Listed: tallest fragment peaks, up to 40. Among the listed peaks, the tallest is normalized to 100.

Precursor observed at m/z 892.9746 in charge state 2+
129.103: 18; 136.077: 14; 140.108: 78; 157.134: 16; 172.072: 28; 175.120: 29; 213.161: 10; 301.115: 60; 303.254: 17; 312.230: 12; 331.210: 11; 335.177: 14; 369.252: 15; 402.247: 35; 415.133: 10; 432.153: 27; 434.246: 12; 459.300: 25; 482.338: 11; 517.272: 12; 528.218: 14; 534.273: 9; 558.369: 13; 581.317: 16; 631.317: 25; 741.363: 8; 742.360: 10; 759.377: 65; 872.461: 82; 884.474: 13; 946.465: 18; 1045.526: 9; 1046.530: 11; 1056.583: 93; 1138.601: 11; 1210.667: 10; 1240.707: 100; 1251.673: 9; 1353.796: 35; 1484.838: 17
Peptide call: NGEMIK[+56.0262]K[+56.0262]IQNDAGVR
How sure: probable, 90%
Modifications: propionylation on K6 and propionylation on K7; Formula: C75H129N23O25S; Calculated mass: 1783.9251 Da; Bond coverage: 12 of 14; Measured neutral mass: 1783.935 Da; Order taken from the database: N1-G2, G13-V14
Marked peaks:
| m/z | ion |
|---|---|
| 1240.707 | y10 |
| 1056.583 | y9 |
| 872.461 | y8 |
| 759.377 | y7 |
| 301.115 | b3 |
| 1353.796 | y11 |
| 402.247 | y4 |
| 175.120 | y1 |
| 172.072 | b2 |
| 432.153 | b4 |
| 631.317 | y6 |
| 1484.838 | y12 |
| 369.252 | int(K[+56.0262]K[+56.0262]) |
| 528.218 | b5-NH3 |
| 517.272 | y5 |
| 482.338 | int(IK[+56.0262]K[+56.0262]) |
| 331.210 | y3 |
| 415.133 | b4-NH3 |
| 741.363 | y7-H2O |

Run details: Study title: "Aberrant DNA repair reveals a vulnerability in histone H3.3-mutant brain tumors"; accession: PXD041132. Species of origin: Homo sapiens. The sample: strain: U2OS; material: cells (histone gel bands from total extract). Digested with trypsin. The instrument in this experiment was Q Exactive HF; ions were fragmented by HCD.